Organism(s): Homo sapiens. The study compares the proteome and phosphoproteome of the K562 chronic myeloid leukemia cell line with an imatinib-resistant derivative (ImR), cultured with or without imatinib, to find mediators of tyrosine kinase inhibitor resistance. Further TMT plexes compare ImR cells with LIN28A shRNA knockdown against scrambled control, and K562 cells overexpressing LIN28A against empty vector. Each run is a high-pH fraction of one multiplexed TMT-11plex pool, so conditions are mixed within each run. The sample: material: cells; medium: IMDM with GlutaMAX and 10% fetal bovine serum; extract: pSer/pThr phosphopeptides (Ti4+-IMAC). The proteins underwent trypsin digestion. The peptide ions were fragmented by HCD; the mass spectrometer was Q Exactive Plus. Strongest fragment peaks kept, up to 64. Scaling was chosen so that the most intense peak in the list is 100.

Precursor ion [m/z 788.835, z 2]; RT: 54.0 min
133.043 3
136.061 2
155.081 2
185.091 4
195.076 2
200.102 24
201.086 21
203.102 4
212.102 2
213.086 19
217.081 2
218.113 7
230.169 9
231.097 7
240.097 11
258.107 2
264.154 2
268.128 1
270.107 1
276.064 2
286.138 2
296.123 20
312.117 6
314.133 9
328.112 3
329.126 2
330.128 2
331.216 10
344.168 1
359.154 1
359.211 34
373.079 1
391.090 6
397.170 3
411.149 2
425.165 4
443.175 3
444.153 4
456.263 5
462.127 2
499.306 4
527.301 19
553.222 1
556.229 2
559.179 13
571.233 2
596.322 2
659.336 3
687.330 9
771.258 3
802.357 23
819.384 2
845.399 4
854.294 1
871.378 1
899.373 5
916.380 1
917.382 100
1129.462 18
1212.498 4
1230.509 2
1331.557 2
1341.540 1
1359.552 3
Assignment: (tmt)-EPAC(cam)DDPDTEQA
Match confidence: very strong
Other possibilities: none
PTMs: a TMT 6/10/11-plex tag on the N-terminus and carbamidomethylation on C4
Molecular formula: C60[13C]4H98N15[15N]O28S
Explained intensity: 89%
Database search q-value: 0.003
Protein: Alpha-2-HS-glycoprotein (AHSG, P12763)
Location: 29-40
Neutral mass: 1575.655 Da
Cleavage: one end was not made by the enzyme
Order taken from the database: P7-D8, Q11-A12
Peak labels:
imm(C(cam)): 133.043
internal-DP-28: 185.091
y2-18: 200.102
y2-17: 201.086
internal-TE-28: 203.102
internal-DP: 213.086
internal-DT: 217.081
y2: 218.113
intact tag: 230.169
internal-TE: 231.097
internal-EQ-18: 240.097
internal-EQ: 258.107
internal-C(cam)D: 276.064
internal-PDT-18: 296.123
internal-PDT: 314.133
internal-DDP: 328.112
internal-PAC(cam): 329.126
y3-17: 330.128
a1: 331.216
internal-TEQ: 359.154
b1: 359.211
internal-C(cam)DD: 391.090
internal-PDTE: 443.175
internal-PAC(cam)D: 444.153
b2: 456.263
internal-AC(cam)DD: 462.127
a3: 499.306
b3: 527.301
internal-PAC(cam)DD: 559.179
internal-PDTEQ: 571.233
a4: 659.336
b4: 687.330
b5: 802.357
b6-18: 899.373
b6: 917.382
b8: 1129.462
b9-18: 1212.498
b9: 1230.509
a10: 1331.557
b10-18: 1341.540
b10: 1359.552